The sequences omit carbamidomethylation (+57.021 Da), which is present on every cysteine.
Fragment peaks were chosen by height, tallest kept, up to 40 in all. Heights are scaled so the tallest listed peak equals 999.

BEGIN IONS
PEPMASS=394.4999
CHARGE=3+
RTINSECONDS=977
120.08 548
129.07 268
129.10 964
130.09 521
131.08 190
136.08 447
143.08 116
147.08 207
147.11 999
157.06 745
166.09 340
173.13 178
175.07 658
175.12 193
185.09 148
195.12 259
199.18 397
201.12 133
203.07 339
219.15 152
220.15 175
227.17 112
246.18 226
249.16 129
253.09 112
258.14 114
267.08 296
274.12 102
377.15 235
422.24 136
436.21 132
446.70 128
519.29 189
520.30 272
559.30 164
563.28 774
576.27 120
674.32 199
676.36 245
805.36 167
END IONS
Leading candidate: SDSSMDHFQK (prob. 99%)
Theoretical neutral mass: 1180.4819 Da
Cleavages seen: 7 of 9
Protein's organism: Mus musculus
Measured neutral mass: 1180.478 Da
Specificity: one end was not made by the enzyme
Identified fragments: 120.08 F immonium, 129.10 y1-H2O, 130.09 y1-NH3, 147.11 y1, 175.07 a2, 203.07 b2, 258.14 y2-NH3, 422.24 y3, 446.70 y7(2+), 559.30 y4, 674.32 y5, 805.36 y6

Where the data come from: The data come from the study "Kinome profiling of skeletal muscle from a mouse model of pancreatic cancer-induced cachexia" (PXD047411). Origin (species): Mus musculus. Experimental condition: strain: C57BL/6J; material: quadriceps muscle; extract: multiplexed kinase inhibitor bead enrichment. Proteins were subjected to digestion with trypsin. Spectra were recorded on Q Exactive HF using HCD fragmentation.